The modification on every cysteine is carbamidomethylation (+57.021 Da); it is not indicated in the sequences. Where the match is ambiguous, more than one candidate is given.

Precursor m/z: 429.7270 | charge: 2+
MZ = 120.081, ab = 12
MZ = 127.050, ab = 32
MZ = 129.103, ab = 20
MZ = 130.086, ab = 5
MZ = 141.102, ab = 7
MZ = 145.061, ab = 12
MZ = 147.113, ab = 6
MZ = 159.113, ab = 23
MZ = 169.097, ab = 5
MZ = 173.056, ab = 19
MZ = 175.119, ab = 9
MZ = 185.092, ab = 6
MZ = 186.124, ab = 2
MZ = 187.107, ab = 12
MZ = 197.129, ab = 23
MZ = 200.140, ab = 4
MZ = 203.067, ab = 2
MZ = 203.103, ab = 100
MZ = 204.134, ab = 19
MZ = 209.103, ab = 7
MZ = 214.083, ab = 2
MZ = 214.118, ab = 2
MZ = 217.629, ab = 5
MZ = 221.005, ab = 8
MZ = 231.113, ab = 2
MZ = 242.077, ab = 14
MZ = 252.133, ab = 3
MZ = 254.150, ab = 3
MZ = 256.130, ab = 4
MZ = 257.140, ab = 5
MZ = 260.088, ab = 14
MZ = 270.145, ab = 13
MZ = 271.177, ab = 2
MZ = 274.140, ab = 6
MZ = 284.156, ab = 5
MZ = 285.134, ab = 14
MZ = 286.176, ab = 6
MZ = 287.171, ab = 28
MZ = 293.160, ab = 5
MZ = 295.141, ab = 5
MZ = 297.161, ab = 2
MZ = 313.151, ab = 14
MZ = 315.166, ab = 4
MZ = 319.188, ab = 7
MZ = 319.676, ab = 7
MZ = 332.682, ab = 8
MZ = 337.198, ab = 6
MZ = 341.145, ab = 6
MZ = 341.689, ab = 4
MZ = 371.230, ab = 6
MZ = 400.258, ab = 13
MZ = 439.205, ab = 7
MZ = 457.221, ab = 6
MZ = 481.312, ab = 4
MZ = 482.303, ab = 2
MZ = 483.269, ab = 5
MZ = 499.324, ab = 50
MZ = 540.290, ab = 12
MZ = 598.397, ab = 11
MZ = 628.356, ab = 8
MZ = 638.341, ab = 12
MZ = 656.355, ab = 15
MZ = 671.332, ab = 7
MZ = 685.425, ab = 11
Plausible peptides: {"KAHFTAPS": "probable"}
Modified residues: none
Chemical formula: C39H59N11O11
Error: -0.1 ppm
Share of listed intensity explained: 31%
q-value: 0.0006
Fragment annotation: 120.08 is F immonium, 185.09 is y(2)-18, 200.14 is b(2), 203.10 is y(2), 252.13 is internal TAP-18, 256.13 is y(3)-18, 270.15 is internal TAP, 274.14 is y(3), 284.16 is b(5)-18^2+, 293.16 is b(5)^2+, 319.19 is b(3)-18, 319.68 is b(6)-18^2+, 337.20 is b(3), 457.22 is internal AHFT, 628.36 is a(6), 638.34 is b(6)-18, 656.36 is b(6)

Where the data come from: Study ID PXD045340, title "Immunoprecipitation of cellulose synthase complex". Species: Arabidopsis thaliana. Sample conditions: material: seedlings; genotype: expressing LTi6b-GFP; treatment: control bait LTi6b-GFP; time: 10 days old; extract: GFP-Trap immunoprecipitation, on-bead trypsin digest. Digestion protease: trypsin. Mass spectrometer: Q Exactive. Fragmentation method: HCD.